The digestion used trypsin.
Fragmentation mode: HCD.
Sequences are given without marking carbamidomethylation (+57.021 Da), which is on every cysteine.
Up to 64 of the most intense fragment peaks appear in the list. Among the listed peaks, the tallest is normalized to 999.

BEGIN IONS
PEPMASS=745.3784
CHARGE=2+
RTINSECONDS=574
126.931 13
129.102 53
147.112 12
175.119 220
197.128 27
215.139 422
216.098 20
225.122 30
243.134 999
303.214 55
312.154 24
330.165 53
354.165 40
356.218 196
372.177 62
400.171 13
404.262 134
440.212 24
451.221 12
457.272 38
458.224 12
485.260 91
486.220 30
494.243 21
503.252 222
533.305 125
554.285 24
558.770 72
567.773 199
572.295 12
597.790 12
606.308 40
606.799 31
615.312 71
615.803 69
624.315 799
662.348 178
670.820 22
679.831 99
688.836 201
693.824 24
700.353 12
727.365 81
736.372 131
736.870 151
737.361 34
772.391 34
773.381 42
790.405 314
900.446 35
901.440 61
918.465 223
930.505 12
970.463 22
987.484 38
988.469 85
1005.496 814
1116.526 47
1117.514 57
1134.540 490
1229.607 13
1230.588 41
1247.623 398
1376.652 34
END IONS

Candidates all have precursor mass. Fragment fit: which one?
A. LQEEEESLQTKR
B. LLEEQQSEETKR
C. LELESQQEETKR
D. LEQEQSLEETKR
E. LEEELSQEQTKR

(C)
b and y ions matched: 5 for A, 13 for B, 19 for C, 10 for D and 9 for E.

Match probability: 99%
Ions assigned: 175.119 = y1; 303.214 = y2; 404.262 = y3; 533.305 = y4; 662.348 = y5; 790.405 = y6; 918.465 = y7; 1005.496 = y8; 503.252 = y8^2; 1134.540 = y9; 567.773 = y9^2; 1247.623 = y10; 624.315 = y10^2; 688.836 = y11^2; 243.134 = b2; 356.218 = b3; 485.260 = b4; 572.295 = b5; 700.353 = b6; 772.391 = y6-H2O; 773.381 = y6-NH3; 900.446 = y7-H2O; 901.440 = y7-NH3; 451.221 = y7-NH3^2; 987.484 = y8-H2O; 988.469 = y8-NH3; 494.243 = y8-H2O^2; 1116.526 = y9-H2O; 1117.514 = y9-NH3; 558.770 = y9-H2O^2; 1229.607 = y10-H2O; 1230.588 = y10-NH3; 615.312 = y10-H2O^2; 615.803 = y10-NH3^2; 679.831 = y11-H2O^2; 225.122 = b2-H2O; 554.285 = b5-H2O; 215.139 = a2; 736.372 = prec-H2O^2; 736.870 = prec-NH3^2; 216.098 = int(SQ); 312.154 = int(LES-H2O); 330.165 = int(LES); 354.165 = int(ELE-H2O); 372.177 = int(ELE); 458.224 = int(LESQ)